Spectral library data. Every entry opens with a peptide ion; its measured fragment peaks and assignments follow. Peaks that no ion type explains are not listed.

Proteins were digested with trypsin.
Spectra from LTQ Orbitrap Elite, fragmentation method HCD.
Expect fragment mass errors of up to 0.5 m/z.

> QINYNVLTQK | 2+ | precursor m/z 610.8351
[129.12, 12] <y1-H2O>
[136.06, 4] <imm Y>
[147.09, 8] <y1>
[214.19, 34] <a2>
[224.10, 10] <b2-H2O>
[242.13, 7] <b2>
[257.14, 4] <y2-H2O>
[258.17, 6] <y2-NH3>
[275.18, 12] <y2>
[338.20, 4] <b3-H2O>
[339.16, 23] <b3-NH3>
[376.25, 20] <y3>
[489.30, 21] <y4>
[502.20, 6] <b4-NH3>
[588.38, 10] <y5>
[589.48, 4] <y5 iso1>
[602.06, 100] <parent-H2O 2+>
[616.27, 5] <b5-NH3>
[685.42, 4] <y6-NH3>
[702.44, 26] <y6>
[703.47, 9] <y6 iso1>
[714.44, 8] <b6-H2O>
[715.38, 12] <b6-NH3>
[865.56, 18] <y7>
[866.63, 7] <y7 iso1>
[928.43, 3] <b8-H2O>
[962.56, 4] <y8-NH3>
[979.63, 35] <y8>
[980.56, 15] <y8 iso1>
Conf.: 99%

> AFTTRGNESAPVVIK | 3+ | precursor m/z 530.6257
[147.14, 32] <y1>
[191.12, 74] <a2>
[219.09, 22] <b2>
[260.21, 23] <y2>
[278.29, 13] <y5 2+>
[292.21, 10] <a3>
[359.18, 13] <y3>
[430.25, 15] <b8-H2O 2+>
[440.36, 12] <y4-H2O>
[507.49, 9] <y10 2+>
[524.78, 38] <parent-H2O 3+>
[555.40, 25] <y5>
[626.45, 21] <y6>
[627.31, 10] <y6 iso1>
[636.33, 19] <y12 2+>
[686.45, 100] <y13 2+>
[1013.58, 17] <y10>
Conf.: 99%

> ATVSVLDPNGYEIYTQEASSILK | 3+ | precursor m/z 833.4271
[173.10, 17] <b2>
[254.17, 40] <b3-H2O>
[260.25, 27] <y2>
[341.24, 43] <b4-H2O>
[359.23, 28] <b4>
[360.27, 7] <b4 iso1>
[373.31, 9] <y3>
[430.35, 12] <a5>
[438.48, 8] <y8 2+>
[440.29, 50] <b5-H2O>
[441.32, 11] <b5-H2O iso1>
[458.26, 24] <b5>
[460.36, 26] <y4>
[461.29, 8] <y4 iso1>
[488.87, 16] <y9 2+>
[547.39, 43] <y5>
[548.38, 13] <y5 iso1>
[553.39, 24] <b6-H2O>
[570.40, 13] <y10 2+>
[571.36, 21] <b6>
[618.46, 49] <y6>
[619.49, 14] <y6 iso1>
[686.44, 28] <b7>
[687.43, 9] <b7 iso1>
[747.49, 60] <y7>
[748.45, 24] <y7 iso1>
[858.53, 21] <y15 2+ or y8-NH3>
[875.53, 52] <y8>
[898.16, 48] <y16-H2O 2+>
[907.23, 84] <y16 2+>
[954.56, 12] <b10>
[958.53, 8] <y9-H2O>
[964.82, 12] <y17 2+>
[976.59, 100] <y9>
[977.56, 56] <y9 iso1>
[1117.62, 10] <b11>
[1121.68, 15] <y10-H2O>
[1139.68, 93] <y10>
[1140.66, 68] <y10 iso1>
[1246.68, 38] <b12>
[1247.67, 26] <b12 iso1>
[1252.77, 39] <y11>
[1253.77, 28] <y11 iso1>
[1342.80, 7] <b13-NH3>
[1359.78, 13] <b13>
[1360.74, 13] <b13 iso1>
[1381.81, 22] <y12>
[1382.76, 19] <y12 iso1>
Conf.: 99%

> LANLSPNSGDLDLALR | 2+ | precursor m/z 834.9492
[175.15, 6] <y1>
[185.14, 11] <b2>
[299.24, 38] <b3>
[359.22, 5] <y3>
[384.25, 10] <a4>
[412.26, 6] <b4>
[454.35, 8] <y4-H2O>
[472.39, 13] <y4>
[482.23, 9] <b5-NH3>
[499.22, 11] <b5>
[579.33, 3] <b6-NH3>
[585.97, 21] <y11 2+>
[629.40, 9] <y12 2+>
[700.42, 10] <y6>
[701.34, 3] <y6 iso1>
[872.50, 8] <y8>
[959.55, 6] <y9>
[960.65, 3] <y9 iso1>
[1073.64, 8] <y10>
[1152.72, 3] <y11-H2O>
[1153.68, 5] <y11-NH3>
[1170.67, 100] <y11>
[1171.64, 42] <y11 iso1>
[1239.70, 3] <y12-H2O>
[1257.74, 37] <y12>
[1258.72, 16] <y12 iso1>
[1370.83, 6] <y13>
[1371.74, 3] <y13 iso1>
Conf.: 99%